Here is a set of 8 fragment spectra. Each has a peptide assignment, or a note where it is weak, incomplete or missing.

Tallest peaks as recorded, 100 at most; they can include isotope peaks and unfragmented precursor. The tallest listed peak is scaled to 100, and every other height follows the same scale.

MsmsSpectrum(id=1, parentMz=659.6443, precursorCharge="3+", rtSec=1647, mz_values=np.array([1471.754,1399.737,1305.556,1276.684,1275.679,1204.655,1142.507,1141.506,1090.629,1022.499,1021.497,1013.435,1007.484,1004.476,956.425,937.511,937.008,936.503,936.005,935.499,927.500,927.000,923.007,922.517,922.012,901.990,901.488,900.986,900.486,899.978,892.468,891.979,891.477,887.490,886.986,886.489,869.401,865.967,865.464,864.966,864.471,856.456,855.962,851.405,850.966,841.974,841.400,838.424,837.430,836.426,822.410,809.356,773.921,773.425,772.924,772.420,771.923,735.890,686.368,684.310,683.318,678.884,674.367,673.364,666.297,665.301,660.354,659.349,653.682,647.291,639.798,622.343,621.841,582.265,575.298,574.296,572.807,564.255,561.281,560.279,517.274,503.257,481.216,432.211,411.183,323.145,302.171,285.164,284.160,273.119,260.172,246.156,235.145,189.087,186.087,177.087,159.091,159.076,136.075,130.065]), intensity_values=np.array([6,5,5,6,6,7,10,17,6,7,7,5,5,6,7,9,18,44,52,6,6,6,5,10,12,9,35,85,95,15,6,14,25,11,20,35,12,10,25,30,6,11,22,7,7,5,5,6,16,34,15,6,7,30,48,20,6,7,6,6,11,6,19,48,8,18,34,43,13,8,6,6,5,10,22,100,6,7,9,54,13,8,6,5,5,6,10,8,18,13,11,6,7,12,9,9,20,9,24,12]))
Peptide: NAHSATTWSGQYVGGAE[+14.0157]AR (high)
Peak labels:
136.075  imm Y
159.091  imm W
186.087  b2
246.156  y2
273.119  int. SGQ
323.145  b3
481.216  b5
517.274  y5
564.255  b6-18
574.296  y6
575.298  y6 13C
582.265  b6
665.301  b7-18
673.364  y7
674.367  y7 13C
683.318  b7
836.426  y8
837.430  y8 13C
841.400  a8
869.401  b8
956.425  b9
1004.476  y10-17
1013.435  b10
1021.497  y10
1022.499  y10 13C
1141.506  b11
1142.507  b11 13C

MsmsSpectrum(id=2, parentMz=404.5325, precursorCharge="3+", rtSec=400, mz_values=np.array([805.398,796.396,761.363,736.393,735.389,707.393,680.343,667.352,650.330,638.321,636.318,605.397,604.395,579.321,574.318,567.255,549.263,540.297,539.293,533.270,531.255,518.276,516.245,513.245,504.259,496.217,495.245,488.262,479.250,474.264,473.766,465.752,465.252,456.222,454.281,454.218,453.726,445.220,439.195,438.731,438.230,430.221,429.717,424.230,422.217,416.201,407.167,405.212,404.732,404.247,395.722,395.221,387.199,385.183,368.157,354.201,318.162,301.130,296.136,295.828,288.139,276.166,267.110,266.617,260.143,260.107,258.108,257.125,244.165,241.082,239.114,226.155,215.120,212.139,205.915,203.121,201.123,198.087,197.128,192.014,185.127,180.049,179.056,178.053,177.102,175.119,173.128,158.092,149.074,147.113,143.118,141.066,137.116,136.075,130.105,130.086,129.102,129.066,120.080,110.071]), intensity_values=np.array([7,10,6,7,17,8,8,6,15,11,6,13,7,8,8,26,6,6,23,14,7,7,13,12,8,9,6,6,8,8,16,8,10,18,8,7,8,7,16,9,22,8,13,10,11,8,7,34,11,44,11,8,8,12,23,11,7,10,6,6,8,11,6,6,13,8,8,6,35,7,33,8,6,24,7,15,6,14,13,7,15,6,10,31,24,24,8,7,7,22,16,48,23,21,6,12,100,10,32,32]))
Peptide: [+57.0215]-VMQEQGTHPK (moderate); alternatively VM[+57.0215]QEQGTHPK (very low)
The fragments leave the site open.
Peak labels (first sequence):
110.071  imm H
129.102  a1
130.086  y1-17
130.105  a1 13C
147.113  y1
226.155  y2-18
244.165  y2
260.143  a2
288.139  b2
296.136  int. GTH
416.201  b3
453.726  y8-18^2+
454.218  y8-17^2+
539.293  y5
540.297  y5 13C
650.330  y6-17
667.352  y6
796.396  y7

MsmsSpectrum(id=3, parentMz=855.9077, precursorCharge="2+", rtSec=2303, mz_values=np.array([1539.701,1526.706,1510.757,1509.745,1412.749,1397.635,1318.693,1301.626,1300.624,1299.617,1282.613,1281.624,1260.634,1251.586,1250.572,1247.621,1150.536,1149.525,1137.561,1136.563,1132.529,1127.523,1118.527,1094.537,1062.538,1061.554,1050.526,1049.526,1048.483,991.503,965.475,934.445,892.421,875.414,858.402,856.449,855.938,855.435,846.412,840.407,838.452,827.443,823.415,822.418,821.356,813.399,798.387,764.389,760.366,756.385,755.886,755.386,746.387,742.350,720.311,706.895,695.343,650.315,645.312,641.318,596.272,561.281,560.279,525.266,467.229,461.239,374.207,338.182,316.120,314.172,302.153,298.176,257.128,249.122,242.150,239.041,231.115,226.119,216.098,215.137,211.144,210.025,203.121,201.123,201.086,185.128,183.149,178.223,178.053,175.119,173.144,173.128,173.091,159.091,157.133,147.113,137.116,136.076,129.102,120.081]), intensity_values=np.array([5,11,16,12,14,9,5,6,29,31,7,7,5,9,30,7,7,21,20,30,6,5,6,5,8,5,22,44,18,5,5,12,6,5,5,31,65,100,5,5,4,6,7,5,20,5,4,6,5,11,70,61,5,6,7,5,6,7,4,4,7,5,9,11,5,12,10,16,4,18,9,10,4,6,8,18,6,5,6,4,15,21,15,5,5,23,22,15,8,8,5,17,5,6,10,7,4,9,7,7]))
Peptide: IAEFTTNLTE[+57.0215]EEEK (very low); alternatively IAEFTTNLTEE[+57.0215]EEK (very low); alternatively IAEFTTNLTEEE[+57.0215]EK (very low); alternatively IAEFTTNLTEEEE[+57.0215]K (very low)
The fragments leave the site open.
Peak labels (first sequence):
120.081  imm F
129.102  y1-18
147.113  y1
157.133  a2
185.128  b2
314.172  b3
461.239  b4
645.312  b6-18
720.311  y5
760.366  b7-17
821.356  y6
934.445  y7
991.503  b9
1048.483  y8
1149.525  y9
1150.536  y9 13C
1250.572  y10
1251.586  y10 13C
1397.635  y11
1526.706  y12

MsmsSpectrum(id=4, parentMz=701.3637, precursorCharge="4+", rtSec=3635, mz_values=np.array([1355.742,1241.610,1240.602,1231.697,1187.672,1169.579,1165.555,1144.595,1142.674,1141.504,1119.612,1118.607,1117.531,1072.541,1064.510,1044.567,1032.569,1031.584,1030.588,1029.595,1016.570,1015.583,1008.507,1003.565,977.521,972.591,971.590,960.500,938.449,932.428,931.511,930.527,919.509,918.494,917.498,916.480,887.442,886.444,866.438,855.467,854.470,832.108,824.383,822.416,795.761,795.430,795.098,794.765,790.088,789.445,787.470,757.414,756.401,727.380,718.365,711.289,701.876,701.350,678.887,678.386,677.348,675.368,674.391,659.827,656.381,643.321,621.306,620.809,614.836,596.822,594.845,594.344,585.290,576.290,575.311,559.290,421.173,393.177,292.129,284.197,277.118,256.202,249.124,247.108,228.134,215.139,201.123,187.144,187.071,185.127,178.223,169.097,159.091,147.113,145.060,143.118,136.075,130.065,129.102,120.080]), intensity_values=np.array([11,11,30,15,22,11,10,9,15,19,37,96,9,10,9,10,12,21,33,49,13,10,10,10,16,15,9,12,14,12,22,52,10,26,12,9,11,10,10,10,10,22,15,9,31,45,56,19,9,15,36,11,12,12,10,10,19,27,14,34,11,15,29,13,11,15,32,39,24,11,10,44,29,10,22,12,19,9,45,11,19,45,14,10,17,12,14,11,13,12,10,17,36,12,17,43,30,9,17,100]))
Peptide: SGFEPASLKEEVGEEAIVE[+14.0157]LVENGKK (low)
Peak labels:
120.080  imm F
129.102  y1-18
145.060  b2
147.113  y1
284.197  int. AIV
292.129  b3
393.177  a4
421.173  b4
575.311  y5
656.381  y6-18
674.391  y6
756.401  y14-17^2+
787.470  y7
794.765  y22^3+
887.442  b17^2+
930.527  y8
1008.507  b19^2+
1029.595  y9
1142.674  y10

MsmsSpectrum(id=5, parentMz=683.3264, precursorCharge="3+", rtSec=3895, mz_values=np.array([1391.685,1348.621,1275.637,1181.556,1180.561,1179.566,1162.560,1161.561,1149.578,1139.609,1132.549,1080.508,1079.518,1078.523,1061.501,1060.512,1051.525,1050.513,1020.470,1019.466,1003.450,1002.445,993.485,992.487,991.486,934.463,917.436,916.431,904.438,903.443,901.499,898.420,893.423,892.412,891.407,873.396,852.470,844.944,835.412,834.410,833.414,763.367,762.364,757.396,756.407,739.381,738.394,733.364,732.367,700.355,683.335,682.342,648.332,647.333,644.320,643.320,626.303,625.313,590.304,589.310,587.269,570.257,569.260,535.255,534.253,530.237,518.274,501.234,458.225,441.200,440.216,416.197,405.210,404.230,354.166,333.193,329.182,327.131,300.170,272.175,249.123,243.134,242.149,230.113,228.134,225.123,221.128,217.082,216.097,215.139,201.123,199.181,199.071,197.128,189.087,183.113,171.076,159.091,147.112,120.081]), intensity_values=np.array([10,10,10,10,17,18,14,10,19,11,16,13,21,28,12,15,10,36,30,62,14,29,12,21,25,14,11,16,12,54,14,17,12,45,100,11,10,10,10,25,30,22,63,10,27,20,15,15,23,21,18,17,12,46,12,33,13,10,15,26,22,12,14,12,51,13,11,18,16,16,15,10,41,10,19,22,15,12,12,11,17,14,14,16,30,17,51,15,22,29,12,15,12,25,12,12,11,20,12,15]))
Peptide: ELESQISELQEDLESE[+14.0157]R (high)
Peak labels:
215.139  a2
225.123  b2-18
243.134  b2
300.170  y2-18
329.182  int. SQI
354.166  b3-18
405.210  y3
441.200  b4-18
458.225  int. LESQ
501.234  y8-18^2+
534.253  y4
535.255  y4 13C
569.260  b5-18
587.269  b5
647.333  y5
648.332  y5 13C
700.355  b6
762.364  y6
763.367  y6 13C
873.396  y7-18
891.407  y7
892.412  y7 13C
893.423  y7 13C2
898.420  b8-18
916.431  b8
917.436  b8 13C
1002.445  y8-17
1003.450  y8-17 13C
1019.466  y8
1020.470  y8 13C
1132.549  y9
1348.621  y11

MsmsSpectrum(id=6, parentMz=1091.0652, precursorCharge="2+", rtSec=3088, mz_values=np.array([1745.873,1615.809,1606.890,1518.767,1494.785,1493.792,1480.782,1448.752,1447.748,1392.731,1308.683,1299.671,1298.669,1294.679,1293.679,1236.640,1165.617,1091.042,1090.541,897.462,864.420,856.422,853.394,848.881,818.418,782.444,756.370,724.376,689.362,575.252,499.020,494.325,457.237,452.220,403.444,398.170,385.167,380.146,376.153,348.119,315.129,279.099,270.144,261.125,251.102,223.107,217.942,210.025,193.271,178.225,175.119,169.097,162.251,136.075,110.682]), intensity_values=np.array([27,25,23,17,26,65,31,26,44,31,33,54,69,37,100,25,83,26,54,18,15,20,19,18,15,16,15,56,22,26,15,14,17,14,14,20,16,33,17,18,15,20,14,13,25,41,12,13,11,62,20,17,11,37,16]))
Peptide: IM[+15.9949]DQAITVGAPVIGLNDSGGAR[+10.0083] (high)
Peak labels:
261.125  b2
315.129  int. DQA
376.153  b3
457.237  y5
575.252  b5
856.422  y9
1165.617  y12
1236.640  y13
1293.679  y14
1294.679  y14 13C
1308.683  b13-17
1392.731  y15
1493.792  y16
1494.785  y16 13C
1606.890  y17

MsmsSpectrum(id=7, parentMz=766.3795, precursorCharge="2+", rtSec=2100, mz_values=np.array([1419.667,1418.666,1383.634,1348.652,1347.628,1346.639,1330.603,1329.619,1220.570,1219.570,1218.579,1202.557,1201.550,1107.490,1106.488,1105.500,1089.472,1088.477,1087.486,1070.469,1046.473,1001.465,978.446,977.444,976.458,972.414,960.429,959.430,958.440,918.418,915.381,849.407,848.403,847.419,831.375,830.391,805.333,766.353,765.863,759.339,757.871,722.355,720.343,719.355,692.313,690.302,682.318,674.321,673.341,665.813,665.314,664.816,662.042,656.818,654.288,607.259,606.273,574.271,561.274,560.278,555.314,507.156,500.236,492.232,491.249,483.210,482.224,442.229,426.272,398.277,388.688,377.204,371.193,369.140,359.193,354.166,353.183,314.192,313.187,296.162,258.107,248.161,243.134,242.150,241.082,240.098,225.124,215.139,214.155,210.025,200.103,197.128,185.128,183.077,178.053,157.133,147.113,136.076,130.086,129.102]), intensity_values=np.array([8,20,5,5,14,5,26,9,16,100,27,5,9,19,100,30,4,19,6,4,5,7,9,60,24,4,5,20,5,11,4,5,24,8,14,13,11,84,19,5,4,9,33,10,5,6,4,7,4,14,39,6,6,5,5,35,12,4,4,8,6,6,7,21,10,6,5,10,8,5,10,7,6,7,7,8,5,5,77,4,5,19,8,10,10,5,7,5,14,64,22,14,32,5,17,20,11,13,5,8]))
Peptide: IAQLEEQLDN[+0.9840]ETK (very high)
Peak labels:
129.102  y1-18
130.086  y1-17
147.113  y1
157.133  a2
185.128  b2
200.103  int. AQ
214.155  int. QL-28
215.139  int. LE-28
225.124  int. LE-18
240.098  int. EQ-18
242.150  int. QL
243.134  int. LE
248.161  y2
258.107  int. EQ
296.162  b3-17
313.187  b3
314.192  b3 13C
353.183  int. QLE-18
359.193  y3-18
371.193  int. QLE
377.204  y3
398.277  a4
426.272  b4
442.229  int. AQLE
492.232  y4
500.236  int. QLEE
555.314  b5
607.259  y5
665.314  y11-18^2+
665.813  y11-18^2+ 13C
674.321  y11^2+
720.343  y6
757.871  precursor-17^2+
830.391  y7-18
831.375  y7-17
848.403  y7
849.407  y7 13C
959.430  y8-18
960.429  y8-18 13C
977.444  y8
978.446  y8 13C
1088.477  y9-18
1089.472  y9-18 13C
1106.488  y9
1107.490  y9 13C
1201.550  y10-18
1202.557  y10-18 13C
1219.570  y10
1220.570  y10 13C
1329.619  y11-18
1330.603  y11-17
1347.628  y11
1418.666  y12
1419.667  y12 13C

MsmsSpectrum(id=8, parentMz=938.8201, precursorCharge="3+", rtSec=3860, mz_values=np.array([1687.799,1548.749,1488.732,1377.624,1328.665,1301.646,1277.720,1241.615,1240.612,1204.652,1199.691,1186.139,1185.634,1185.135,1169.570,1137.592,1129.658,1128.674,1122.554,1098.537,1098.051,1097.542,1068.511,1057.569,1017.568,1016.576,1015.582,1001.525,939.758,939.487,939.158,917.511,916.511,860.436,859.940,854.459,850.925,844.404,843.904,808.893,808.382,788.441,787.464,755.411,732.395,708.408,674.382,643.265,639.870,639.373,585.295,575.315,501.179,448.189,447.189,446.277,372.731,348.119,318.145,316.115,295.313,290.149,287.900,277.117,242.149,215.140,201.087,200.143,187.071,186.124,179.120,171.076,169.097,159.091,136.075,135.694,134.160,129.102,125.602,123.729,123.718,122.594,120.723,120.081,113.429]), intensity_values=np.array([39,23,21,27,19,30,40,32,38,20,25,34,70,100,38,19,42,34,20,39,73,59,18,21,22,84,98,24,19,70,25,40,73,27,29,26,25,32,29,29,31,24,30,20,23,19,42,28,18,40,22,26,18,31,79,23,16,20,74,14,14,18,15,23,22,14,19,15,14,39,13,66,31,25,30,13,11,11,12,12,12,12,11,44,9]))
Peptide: [+26.0157]-SGFEPASLKEEVGEEAIVELVENGKK (low)
Peak labels:
120.081  imm F
129.102  y1-18
171.076  b2
290.149  a3
316.115  int. GEE
318.145  b3
446.277  y4
447.189  b4
448.189  b4 13C
575.315  y5
674.382  y6
787.464  y7
808.382  b15^2+
843.904  b16^2+
844.404  b16^2+ 13C
916.511  y8
917.511  y8 13C
1015.582  y9
1128.674  y10
1199.691  y11

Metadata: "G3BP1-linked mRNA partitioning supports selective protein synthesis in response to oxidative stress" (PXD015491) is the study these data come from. The material is from Homo sapiens. Sample details: strain: PC-3; material: cells; extract: streptavidin pull-down of APEX-biotinylated proteins; silac mix: light empty-vector APEX control and heavy APEX-G3BP1. Proteins were digested with trypsin. Fragmentation by HCD; spectra measured on Orbitrap Fusion Lumos.